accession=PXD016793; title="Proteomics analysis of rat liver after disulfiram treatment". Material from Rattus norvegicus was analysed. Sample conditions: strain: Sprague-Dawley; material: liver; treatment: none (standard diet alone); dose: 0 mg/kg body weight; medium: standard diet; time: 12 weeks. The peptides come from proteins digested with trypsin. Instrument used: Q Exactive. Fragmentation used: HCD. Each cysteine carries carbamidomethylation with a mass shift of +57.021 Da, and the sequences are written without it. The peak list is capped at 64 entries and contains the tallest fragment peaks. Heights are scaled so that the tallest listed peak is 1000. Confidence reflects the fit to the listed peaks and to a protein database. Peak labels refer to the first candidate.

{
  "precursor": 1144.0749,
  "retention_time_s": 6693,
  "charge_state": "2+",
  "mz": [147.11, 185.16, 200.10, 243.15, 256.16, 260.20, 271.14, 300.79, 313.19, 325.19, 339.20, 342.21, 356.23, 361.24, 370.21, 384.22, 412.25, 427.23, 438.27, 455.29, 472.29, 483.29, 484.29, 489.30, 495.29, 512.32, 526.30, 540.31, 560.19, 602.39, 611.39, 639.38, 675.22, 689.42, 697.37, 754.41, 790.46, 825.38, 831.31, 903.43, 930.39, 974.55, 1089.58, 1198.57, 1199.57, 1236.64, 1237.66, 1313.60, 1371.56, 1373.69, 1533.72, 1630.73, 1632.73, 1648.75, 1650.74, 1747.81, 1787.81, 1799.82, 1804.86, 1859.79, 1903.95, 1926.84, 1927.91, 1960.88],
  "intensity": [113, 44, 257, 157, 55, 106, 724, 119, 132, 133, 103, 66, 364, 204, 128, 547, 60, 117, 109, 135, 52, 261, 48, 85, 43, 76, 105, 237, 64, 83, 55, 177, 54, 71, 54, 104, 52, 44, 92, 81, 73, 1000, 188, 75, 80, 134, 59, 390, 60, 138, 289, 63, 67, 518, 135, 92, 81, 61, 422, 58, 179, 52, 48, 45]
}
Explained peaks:
  147.11 y1 +K
  260.20 y2 +I
  361.24 y3 +T
  489.30 y4 +Q
  602.39 y5 +L
  689.42 y6 +S
  790.46 y7 +T
  974.55 y9 +PS
  1089.58 y10 +D
  1236.64 y11 +F
  1373.69 y12 +H
  1533.72 y13 +C
  1648.75 y14 +N(+0.98)
  1747.81 y15 +V
  1804.86 y16 +G
  200.10 b3 +AGA
  271.14 b4 +A
  384.22 b5 +I
  483.29 b6 +V
  540.31 b7 +G
  639.38 b8 +V
  754.41 b9 +N(+0.98)
  1198.57 b12 +CHF
  1313.60 b13 +D
  1630.73 y14-H2O
  1787.81 y16-NH3
  243.15 a4
  356.23 a5
  512.32 a7
  611.39 a8
  256.16 internal AAI
  313.19 internal GAAI
  560.19 internal N(+0.98)CHF
  1199.57 b12 isotope
Best candidate: AGAAIVGVN(+0.98)CHFDPSTSLQTIK
Chance of being right: 99%
Theoretical neutral mass: 2286.1314 Da
Error: +1.7 ppm
Bonds covered: 18 of 21
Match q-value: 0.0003
Neutral mass: 2286.135 Da